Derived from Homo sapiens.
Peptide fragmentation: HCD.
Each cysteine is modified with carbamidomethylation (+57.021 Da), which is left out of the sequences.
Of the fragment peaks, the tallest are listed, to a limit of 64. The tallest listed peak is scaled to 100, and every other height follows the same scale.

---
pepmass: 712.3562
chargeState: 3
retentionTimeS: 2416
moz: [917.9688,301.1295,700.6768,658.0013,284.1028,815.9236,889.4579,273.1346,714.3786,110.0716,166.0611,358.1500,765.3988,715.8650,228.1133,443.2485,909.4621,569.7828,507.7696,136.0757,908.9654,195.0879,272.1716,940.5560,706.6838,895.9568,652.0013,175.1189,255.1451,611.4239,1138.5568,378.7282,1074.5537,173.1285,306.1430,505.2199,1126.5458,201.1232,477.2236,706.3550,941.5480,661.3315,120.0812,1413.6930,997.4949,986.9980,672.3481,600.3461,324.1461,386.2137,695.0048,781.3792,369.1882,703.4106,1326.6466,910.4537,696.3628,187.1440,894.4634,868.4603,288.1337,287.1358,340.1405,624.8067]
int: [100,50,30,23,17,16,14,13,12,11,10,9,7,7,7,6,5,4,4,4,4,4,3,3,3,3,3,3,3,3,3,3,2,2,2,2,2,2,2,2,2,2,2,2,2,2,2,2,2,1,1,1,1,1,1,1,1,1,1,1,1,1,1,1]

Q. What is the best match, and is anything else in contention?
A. YHGFTVSTVEEERTLNPR, 99%

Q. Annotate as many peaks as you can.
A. y1 +R at 175.1189 | y2 +P at 272.1716 | y3 +N at 386.2137 | y5 +TL at 600.3461 | y6++ +R at 378.7282 | y7++ +E at 443.2485 | y8++ +E at 507.7696 | y11++ +TVE at 672.3481 | y12++ +S at 715.8650 | y13++ +V at 765.3988 | y14++ +T at 815.9236 | y15++ +F at 889.4579 | y16++ +G at 917.9688 | y17+++ +H at 658.0013 | b2 +YH at 301.1295 | b3 +G at 358.1500 | b4 +F at 505.2199 | y2-NH3 at 255.1451 | y3-NH3 at 369.1882 | y7-NH3 at 868.4603 | y9-NH3 at 1126.5458 | y12-NH3 at 1413.6930 | y16-H2O++ at 908.9654 | y16-NH3++ at 909.4621 | b3-H2O at 340.1405 | a2 at 273.1346 | a4 at 477.2236 | parent-H2O+++ at 706.3550 | parent-NH3+++ at 706.6838 | int. TV-CO at 173.1285 | int. HG at 195.0879 | int. TV at 201.1232 | int. GFT-H2O at 288.1337 | int. GFT at 306.1430 | imm H at 110.0716 | imm F at 120.0812 | imm Y at 136.0757